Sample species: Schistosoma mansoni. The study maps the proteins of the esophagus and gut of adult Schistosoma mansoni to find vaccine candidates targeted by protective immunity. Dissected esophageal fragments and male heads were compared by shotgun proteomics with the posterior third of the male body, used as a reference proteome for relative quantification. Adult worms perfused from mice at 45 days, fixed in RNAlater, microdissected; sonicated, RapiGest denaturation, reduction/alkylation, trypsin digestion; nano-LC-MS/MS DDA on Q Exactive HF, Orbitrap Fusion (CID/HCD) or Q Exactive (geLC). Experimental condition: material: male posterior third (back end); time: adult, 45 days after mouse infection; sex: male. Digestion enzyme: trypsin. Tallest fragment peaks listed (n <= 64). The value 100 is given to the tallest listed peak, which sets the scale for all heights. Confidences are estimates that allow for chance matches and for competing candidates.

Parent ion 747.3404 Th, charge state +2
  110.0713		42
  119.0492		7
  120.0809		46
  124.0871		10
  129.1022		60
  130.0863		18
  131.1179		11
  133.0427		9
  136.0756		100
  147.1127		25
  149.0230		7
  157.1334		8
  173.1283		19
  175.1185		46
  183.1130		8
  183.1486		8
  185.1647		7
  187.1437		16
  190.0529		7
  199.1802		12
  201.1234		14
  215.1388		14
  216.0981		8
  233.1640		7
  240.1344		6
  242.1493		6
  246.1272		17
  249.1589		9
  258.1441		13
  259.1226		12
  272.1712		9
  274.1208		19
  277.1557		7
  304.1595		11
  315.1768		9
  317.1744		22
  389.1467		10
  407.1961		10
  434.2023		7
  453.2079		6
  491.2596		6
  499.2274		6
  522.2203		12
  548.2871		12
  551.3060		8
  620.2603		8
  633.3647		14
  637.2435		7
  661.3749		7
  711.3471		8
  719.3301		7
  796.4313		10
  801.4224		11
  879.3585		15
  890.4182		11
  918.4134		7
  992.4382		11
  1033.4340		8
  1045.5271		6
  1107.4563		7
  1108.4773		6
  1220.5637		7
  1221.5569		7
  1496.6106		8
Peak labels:
y1	175.1185
y4	434.2023
y6	620.2603
y7	719.3301
y8	879.3585
y9	992.4382
y10	1107.4563
y11	1220.5637
b2	274.1208
a2	246.1272
immonium C(cam)	133.0427
y11+i	1221.5569
Candidate peptides:
  LC(cam)LDIC(cam)VGESGDR - almost certain, 99%
Elemental formula: C59H100N18O23S2; Bonds covered: 8 of 12; From protein: Large ribosomal subunit protein uL5 (G4VMJ5); Residues: 23-35; Species: Schistosoma mansoni